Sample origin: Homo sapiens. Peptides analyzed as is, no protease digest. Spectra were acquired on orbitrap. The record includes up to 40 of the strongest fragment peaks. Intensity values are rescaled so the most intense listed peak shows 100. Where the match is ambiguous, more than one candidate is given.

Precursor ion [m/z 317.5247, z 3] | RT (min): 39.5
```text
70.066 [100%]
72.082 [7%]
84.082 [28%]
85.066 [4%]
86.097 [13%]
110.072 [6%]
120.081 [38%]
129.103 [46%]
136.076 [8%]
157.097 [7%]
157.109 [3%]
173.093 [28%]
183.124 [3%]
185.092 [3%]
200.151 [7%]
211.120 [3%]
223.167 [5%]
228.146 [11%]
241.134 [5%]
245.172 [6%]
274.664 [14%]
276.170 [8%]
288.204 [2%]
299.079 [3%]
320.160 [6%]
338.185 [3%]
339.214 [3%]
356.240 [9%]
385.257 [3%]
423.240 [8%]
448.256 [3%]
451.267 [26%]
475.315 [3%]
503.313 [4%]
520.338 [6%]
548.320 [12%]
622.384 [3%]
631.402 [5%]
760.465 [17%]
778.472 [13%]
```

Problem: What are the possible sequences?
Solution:
1. RAKFKFPG	0.99

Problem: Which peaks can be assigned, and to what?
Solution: 70.07 -> Imm-P, 84.08 -> Imm-K-NH3, 120.08 -> Imm-F, 173.09 -> y2, 200.15 -> a2, 211.12 -> b2-NH3, 228.15 -> b2, 276.17 -> int(KF), 320.16 -> y3, 339.21 -> b3-NH3, 356.24 -> b3, 423.24 -> int(FKF), 448.26 -> y4, 475.32 -> a4, 503.31 -> b4, 631.40 -> b5, 760.47 -> b6-H2O, 778.47 -> b6